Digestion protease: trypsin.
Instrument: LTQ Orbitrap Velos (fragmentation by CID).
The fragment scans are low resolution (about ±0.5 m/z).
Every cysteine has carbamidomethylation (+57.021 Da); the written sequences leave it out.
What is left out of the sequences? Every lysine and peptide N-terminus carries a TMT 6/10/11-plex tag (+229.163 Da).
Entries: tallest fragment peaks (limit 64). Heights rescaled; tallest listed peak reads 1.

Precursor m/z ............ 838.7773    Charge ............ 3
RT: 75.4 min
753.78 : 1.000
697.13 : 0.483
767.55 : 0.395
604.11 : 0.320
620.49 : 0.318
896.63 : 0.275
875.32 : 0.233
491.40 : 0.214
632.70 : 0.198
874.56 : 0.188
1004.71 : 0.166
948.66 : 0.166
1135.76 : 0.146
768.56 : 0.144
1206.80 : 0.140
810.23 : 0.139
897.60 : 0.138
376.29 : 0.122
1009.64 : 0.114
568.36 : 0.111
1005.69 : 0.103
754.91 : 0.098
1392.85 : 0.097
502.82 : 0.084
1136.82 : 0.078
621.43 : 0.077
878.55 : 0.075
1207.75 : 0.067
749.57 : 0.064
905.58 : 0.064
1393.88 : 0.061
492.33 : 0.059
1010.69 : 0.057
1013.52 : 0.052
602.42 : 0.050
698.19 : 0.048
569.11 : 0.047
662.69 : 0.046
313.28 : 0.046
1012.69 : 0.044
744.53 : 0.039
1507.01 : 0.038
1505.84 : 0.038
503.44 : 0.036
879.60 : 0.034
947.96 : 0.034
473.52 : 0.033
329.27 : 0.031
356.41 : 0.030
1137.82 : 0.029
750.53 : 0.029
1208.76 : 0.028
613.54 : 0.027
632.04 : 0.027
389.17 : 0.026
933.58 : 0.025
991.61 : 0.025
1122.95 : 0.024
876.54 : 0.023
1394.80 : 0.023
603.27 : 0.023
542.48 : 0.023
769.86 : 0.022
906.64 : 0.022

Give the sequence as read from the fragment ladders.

The precursor ion (m/z 838.7773, charge 3+) has a neutral mass of 2513.310 Da.

y ions read from the C-terminal end; the starting point is water plus a proton (19.018):
y1 376.29: +357.27 = K(+229.16)
y2 491.40: +115.11 = D
y3 620.49: +129.09 = E
y4 767.55: +147.06 = F
y5 896.63: +129.08 = E
y6 1009.64: +113.01 = L/I
Last y ion to MH+: 1504.68 = an open gap

Starting from a proton (1.007), the b series reads from the N-terminus:
b1 329.27: +328.26 = V with the terminal +229.16
b 905.58: +576.31 = an open gap
b 1004.71: +99.13 = V
b 1135.76: +131.05 = M
b 1206.80: +71.04 = A
b 1392.85: +186.05 = a gap that fits W, or A + D, or E + G, or S + V (order open)
b 1505.84: +112.99 = L/I

Partial sequence: V<gap 576.31>VMA<gap 186.05>LLEFEDK. I and L are not distinguished.

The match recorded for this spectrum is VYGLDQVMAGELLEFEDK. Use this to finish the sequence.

YGLDQ weighs 576.254, for the gap of 576.31.
GE weighs 186.064, for the gap of 186.05.
The whole peptide comes to 2513.313 Da, against 2513.310 measured.

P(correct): 99%
Peak annotations:
m/z 329.27: b1
m/z 376.29: y1
m/z 491.40: y2
m/z 568.36: b8²⁺
m/z 602.42: y3-H2O
m/z 603.27: y3-H2O iso1
m/z 604.11: b9²⁺
m/z 620.49: y3
m/z 621.43: y3 iso1
m/z 632.70: b10²⁺
m/z 697.13: b11²⁺
m/z 744.53: b12-H2O²⁺
m/z 753.78: b12²⁺
m/z 767.55: y4
m/z 768.56: y4 iso1
m/z 810.23: b13²⁺
m/z 874.56: b14²⁺
m/z 878.55: y5-H2O
m/z 896.63: y5
m/z 897.60: y5 iso1
m/z 905.58: b6
m/z 906.64: b6 iso1
m/z 991.61: y6-H2O
m/z 1004.71: b7
m/z 1005.69: b7 iso1
m/z 1009.64: y6
m/z 1010.69: y6 iso1
m/z 1135.76: b8
m/z 1136.82: b8 iso1
m/z 1206.80: b9
m/z 1207.75: b9 iso1
m/z 1392.85: b11
m/z 1393.88: b11 iso1
m/z 1505.84: b12
m/z 1507.01: b12 iso1